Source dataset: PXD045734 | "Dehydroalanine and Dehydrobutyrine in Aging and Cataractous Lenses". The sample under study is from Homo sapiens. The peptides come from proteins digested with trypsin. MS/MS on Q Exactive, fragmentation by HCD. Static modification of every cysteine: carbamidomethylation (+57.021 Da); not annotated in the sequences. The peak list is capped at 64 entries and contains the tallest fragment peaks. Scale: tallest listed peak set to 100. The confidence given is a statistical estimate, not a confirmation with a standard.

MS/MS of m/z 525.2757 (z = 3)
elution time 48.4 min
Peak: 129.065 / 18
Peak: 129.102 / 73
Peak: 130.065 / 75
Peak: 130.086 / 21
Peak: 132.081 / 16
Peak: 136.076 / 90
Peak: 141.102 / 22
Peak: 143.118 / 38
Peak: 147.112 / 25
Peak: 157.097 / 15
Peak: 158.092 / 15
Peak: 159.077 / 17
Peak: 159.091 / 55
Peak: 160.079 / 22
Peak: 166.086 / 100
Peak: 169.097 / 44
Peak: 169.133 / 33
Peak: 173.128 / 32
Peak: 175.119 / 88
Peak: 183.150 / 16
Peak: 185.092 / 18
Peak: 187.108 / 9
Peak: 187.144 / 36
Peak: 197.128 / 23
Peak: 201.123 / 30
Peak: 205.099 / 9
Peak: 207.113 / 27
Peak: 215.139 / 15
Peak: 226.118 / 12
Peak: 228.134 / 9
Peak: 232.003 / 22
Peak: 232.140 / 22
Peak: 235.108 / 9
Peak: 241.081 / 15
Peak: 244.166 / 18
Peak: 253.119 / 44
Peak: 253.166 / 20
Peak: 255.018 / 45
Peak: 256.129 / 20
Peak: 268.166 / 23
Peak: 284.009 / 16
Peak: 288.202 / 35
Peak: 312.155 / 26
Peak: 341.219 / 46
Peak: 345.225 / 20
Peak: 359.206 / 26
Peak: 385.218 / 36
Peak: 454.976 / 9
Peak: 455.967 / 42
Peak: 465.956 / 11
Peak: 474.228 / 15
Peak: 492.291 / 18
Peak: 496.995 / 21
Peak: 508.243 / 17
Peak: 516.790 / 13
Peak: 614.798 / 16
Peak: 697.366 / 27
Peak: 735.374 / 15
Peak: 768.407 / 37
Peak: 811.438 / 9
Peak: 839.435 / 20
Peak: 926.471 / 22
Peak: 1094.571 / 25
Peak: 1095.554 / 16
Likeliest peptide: KPIDWGAASPAVQSF, 99%
PTMs: none; Monoisotopic mass: 1572.7936 Da; Error: +7.4 ppm; Intensity explained: 20%; Bond coverage: 7 of 14; Source protein: Gamma-crystallin S (CRYGS, P22914); Protein positions: 159-173; Protein's organism: Homo sapiens; Precursor neutral mass: 1572.805 Da; Cleavage: one end was not made by the enzyme; Order not shown by the fragments: K1-G6, P10-A11, V12-Q13
Fragment ions: 159.091 is Imm-W | 166.086 is y1 | 235.108 is y2-H2O | 253.119 is y2 | 697.366 is b6 | 735.374 is y7 | 768.407 is b7 | 839.435 is b8 | 926.471 is b9 | 1094.571 is b11